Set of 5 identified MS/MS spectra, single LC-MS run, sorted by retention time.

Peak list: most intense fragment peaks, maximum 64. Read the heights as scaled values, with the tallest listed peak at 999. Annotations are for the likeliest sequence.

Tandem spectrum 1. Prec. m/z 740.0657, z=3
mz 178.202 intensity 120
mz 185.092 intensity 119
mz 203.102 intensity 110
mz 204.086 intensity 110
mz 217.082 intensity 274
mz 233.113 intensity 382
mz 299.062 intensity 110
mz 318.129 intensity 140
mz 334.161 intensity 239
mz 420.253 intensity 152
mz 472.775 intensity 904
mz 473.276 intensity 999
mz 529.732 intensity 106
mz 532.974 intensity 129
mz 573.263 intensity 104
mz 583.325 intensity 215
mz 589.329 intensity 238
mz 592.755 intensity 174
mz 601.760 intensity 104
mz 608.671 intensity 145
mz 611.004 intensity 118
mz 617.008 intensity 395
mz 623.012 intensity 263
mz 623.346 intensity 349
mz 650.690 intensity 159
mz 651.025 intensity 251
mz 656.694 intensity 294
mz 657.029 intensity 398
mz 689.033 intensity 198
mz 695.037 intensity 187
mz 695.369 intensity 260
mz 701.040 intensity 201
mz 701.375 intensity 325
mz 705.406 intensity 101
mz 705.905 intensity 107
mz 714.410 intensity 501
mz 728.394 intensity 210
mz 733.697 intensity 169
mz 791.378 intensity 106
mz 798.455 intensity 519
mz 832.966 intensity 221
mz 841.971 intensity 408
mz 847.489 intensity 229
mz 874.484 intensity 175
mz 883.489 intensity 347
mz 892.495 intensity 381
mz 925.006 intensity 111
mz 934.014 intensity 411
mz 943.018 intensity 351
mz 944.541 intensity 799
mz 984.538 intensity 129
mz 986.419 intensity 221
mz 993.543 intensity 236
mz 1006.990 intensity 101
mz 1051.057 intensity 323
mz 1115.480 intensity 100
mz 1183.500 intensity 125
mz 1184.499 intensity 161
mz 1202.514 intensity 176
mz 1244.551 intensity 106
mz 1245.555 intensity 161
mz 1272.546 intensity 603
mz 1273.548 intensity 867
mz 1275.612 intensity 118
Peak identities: 233.113 (y2 +DV) | 334.161 (y3 +T) | 791.378 (y8) | 714.410 (b13(2+)) | 798.455 (b15(2+) +PA) | 841.971 (b16(2+) +S) | 892.495 (b17(2+) +T) | 943.018 (b18(2+) +T) | 993.543 (b19(2+) +T) | 1051.057 (b20(2+) +D) | 705.406 (b13-18(2+)) | 832.966 (b16-18(2+)) | 883.489 (b17-18(2+)) | 934.014 (b18-18(2+)) | 984.538 (b19-18(2+)) | 318.129 (int. TTD) | 705.905 (b13-18(2+) 13C)
Best match: KIKEKLPGHHSTAPASTTTDV
Conf.: 90%

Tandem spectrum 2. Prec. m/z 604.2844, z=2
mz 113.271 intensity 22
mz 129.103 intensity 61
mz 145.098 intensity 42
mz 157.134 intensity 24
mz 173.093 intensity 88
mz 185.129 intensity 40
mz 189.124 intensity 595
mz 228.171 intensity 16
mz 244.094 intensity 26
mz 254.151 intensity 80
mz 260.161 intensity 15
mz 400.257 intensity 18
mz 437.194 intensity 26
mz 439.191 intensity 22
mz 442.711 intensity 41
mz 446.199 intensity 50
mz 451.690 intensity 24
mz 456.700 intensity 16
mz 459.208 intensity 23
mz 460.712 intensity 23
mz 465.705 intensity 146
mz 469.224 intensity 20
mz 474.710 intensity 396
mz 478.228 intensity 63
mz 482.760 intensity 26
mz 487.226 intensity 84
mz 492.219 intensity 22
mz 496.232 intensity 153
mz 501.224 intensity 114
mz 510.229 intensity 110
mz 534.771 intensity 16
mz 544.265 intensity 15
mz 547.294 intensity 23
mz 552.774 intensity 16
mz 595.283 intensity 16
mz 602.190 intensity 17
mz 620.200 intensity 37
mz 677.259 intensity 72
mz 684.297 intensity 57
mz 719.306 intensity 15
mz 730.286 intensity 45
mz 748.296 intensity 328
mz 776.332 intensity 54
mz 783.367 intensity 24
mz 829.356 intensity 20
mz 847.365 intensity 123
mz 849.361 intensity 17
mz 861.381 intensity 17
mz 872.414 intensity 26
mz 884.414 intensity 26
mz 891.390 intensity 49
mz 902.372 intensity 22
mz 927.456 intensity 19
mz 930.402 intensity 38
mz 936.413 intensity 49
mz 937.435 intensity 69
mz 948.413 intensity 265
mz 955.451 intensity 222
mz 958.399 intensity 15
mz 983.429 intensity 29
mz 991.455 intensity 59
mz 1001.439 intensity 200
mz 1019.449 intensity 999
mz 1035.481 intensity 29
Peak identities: 189.124 (y2 +LG) | 260.161 (y3 +A) | 936.413 (y10) | 1035.481 (y11 +V) | 173.093 (b2 +AT) | 400.257 (b4 +VK) | 547.294 (b5 +M(ox)) | 891.390 (b9) | 446.199 (b9(2+)) | 948.413 (b10 +G) | 474.710 (b10(2+)) | 1019.449 (b11 +A) | 510.229 (b11(2+)) | 872.414 (y10-64) | 254.151 (b3-18) | 437.194 (b9-18(2+)) | 884.414 (b10-64) | 930.402 (b10-18) | 465.705 (b10-18(2+)) | 955.451 (b11-64) | 1001.439 (b11-18) | 501.224 (b11-18(2+)) | 145.098 (a2) | 991.455 (a11) | 595.283 (precursor-18(2+)) | 157.134 (int. AL-28) | 185.129 (int. AL) | 228.171 (int. VK) | 244.094 (int. DGA)
Best match: ATVKM(ox)GGDDGALG
Conf.: 99%

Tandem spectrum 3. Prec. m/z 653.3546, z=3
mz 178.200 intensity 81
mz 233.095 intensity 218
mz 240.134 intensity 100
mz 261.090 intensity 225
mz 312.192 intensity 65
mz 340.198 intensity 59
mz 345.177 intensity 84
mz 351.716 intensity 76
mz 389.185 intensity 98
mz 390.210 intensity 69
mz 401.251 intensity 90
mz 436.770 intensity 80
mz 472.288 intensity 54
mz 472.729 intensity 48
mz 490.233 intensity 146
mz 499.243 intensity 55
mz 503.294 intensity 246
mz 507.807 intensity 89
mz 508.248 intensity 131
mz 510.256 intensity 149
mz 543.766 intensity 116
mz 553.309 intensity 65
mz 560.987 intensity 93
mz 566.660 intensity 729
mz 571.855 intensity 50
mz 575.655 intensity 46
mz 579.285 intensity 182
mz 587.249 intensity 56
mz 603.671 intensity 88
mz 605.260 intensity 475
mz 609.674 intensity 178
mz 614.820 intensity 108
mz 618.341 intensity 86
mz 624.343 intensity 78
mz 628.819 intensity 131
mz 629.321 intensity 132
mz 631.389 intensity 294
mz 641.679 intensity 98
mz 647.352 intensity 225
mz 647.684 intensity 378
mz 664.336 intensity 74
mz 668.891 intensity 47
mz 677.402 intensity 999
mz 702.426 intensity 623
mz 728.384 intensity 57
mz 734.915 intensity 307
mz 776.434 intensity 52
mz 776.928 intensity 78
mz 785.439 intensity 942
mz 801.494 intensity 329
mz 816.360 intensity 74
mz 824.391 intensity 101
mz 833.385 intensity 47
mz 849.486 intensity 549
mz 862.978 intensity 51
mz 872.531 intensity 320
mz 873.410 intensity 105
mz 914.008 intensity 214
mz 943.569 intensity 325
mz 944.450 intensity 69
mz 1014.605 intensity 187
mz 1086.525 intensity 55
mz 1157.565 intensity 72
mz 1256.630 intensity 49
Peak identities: 390.210 (y3 +RQS) | 503.294 (y4 +L) | 631.389 (y5 +K) | 702.426 (y6 +A) | 351.716 (y6(2+)) | 801.494 (y7 +V) | 401.251 (y7(2+)) | 872.531 (y8 +A) | 436.770 (y8(2+)) | 943.569 (y9 +A) | 472.288 (y9(2+)) | 1014.605 (y10 +A) | 507.807 (y10(2+)) | 571.855 (y11(2+) +K) | 677.402 (y13(2+) +PN) | 734.915 (y14(2+) +D) | 785.439 (y15(2+) +T) | 849.486 (y16(2+) +K) | 566.660 (y16(3+)) | 914.008 (y17(2+) +E) | 609.674 (y17(3+)) | 261.090 (b2 +ME) | 389.185 (b3 +K) | 490.233 (b4 +T) | 605.260 (b5 +D) | 816.360 (b7 +PN) | 944.450 (b8 +K) | 472.729 (b8(2+)) | 508.248 (b9(2+) +A) | 1086.525 (b10 +A) | 543.766 (b10(2+)) | 1157.565 (b11 +A) | 579.285 (b11(2+)) | 1256.630 (b12 +V) | 628.819 (b12(2+)) | 664.336 (b13(2+) +A) | 728.384 (b14(2+) +K) | 862.978 (b16(2+) +LR) | 668.891 (y13-17(2+)) | 776.434 (y15-18(2+)) | 776.928 (y15-17(2+)) | 587.249 (b5-18) | 499.243 (b9-18(2+)) | 233.095 (a2) | 647.352 (precursor-18(3+)) | 647.684 (precursor-17(3+)) | 340.198 (int. PNK) | 345.177 (int. KTD) | 553.309 (int. PNKAAA) | 629.321 (b12(2+) 13C)
Best match: MEKTDPNKAAAVAKLRQS
Conf.: 99%

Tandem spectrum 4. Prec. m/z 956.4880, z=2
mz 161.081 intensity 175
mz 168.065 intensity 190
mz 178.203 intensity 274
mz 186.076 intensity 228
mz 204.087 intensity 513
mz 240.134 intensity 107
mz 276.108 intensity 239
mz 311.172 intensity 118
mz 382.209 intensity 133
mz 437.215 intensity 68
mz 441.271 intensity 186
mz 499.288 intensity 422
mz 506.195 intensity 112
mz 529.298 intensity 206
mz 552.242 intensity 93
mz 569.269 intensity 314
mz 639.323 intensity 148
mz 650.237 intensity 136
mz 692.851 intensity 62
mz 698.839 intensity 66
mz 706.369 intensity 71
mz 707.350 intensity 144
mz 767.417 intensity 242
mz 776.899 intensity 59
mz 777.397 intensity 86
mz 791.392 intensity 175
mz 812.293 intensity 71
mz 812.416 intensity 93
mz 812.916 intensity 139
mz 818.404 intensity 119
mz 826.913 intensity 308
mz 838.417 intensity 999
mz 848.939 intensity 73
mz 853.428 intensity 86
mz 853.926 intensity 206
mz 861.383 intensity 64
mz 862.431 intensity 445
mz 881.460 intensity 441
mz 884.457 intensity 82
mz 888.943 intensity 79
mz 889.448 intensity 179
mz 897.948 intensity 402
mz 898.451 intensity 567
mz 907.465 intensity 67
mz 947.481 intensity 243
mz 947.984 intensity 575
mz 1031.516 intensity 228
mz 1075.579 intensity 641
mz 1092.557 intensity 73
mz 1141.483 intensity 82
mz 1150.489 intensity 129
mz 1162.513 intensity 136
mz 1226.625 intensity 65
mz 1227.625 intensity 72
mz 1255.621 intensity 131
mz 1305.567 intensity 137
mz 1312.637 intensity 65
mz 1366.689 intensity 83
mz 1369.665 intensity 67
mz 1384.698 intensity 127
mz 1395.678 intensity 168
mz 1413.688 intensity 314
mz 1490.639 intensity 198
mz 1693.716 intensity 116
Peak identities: 499.288 (y6) | 1031.516 (y11) | 639.323 (b6) | 767.417 (b7 +K) | 881.460 (b8 +N) | 1092.557 (b10 +PN) | 1255.621 (b11 +Y) | 1312.637 (b12 +G) | 1413.688 (b13 +T) | 707.350 (b13(2+)) | 791.392 (b15(2+) +PA) | 826.913 (b16(2+) +A) | 862.431 (b17(2+) +A) | 897.948 (b18(2+) +A) | 1395.678 (b13-18) | 698.839 (b13-17(2+)) | 818.404 (b16-17(2+)) | 853.428 (b17-18(2+)) | 888.943 (b18-18(2+)) | 1227.625 (a11) | 947.481 (precursor-18(2+)) | 947.984 (precursor-17(2+)) | 240.134 (int. PAA) | 311.172 (int. PAAA) | 382.209 (int. PAAAA) | 898.451 (b18(2+) 13C)
Best match: PGDRNVKNPNYGTPAAAAV
Conf.: 99%

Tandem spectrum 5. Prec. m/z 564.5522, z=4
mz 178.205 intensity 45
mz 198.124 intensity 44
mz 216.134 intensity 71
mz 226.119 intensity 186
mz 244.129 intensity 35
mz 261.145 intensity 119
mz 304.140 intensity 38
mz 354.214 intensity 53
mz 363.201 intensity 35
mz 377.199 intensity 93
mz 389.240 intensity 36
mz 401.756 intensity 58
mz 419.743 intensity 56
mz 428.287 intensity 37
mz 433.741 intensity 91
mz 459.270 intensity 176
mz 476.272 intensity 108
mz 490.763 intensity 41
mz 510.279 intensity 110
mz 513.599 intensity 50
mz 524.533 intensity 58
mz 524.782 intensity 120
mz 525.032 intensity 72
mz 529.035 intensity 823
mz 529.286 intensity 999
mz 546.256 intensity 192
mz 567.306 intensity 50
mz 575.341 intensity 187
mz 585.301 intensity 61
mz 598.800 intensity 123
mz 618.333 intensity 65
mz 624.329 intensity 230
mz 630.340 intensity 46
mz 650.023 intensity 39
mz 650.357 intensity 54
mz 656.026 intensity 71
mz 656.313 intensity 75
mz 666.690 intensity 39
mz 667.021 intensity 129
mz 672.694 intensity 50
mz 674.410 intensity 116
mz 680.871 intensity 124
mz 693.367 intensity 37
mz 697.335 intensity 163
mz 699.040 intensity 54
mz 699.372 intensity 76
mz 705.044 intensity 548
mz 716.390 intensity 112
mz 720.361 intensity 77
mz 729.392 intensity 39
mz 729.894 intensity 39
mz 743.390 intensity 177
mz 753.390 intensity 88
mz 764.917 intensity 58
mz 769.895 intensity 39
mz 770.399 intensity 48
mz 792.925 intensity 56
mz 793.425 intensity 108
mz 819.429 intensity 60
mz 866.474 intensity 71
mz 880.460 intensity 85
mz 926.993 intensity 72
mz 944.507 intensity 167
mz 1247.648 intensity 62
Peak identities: 261.145 (y2 +IE) | 389.240 (y3 +K) | 476.272 (y4 +S) | 575.341 (y5 +V) | 674.410 (y6 +V) | 401.756 (y7(2+) +K) | 459.270 (y8(2+) +D) | 567.306 (y10(2+) +TD) | 1247.648 (y11 +N) | 624.329 (y11(2+)) | 680.871 (y12(2+) +I) | 716.390 (y13(2+) +A) | 764.917 (y14(2+) +P) | 510.279 (y14(3+)) | 793.425 (y15(2+) +G) | 529.286 (y15(3+)) | 880.460 (y17(2+) +SS) | 944.507 (y18(2+) +K) | 672.694 (y19(3+) +Q) | 705.044 (y20(3+) +P) | 529.035 (y20(4+)) | 198.124 (int. PQ-28) | 216.134 (int. KS) | 226.119 (int. PQ) | 244.129 (int. DK) | 354.214 (int. PQK) | 428.287 (int. VSKI) | 585.301 (int. PQKSSG)
Best match: AAPQKSSGPAINTDDKVVSKIE
Conf.: 99%

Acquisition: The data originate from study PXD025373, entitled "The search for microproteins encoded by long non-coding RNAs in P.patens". Biological source: Physcomitrium patens. Experimental condition: material: gametophore; extract: endogenous peptides. Undigested sample; no protease applied. Note that the data were acquired on Q Exactive HF with HCD fragmentation.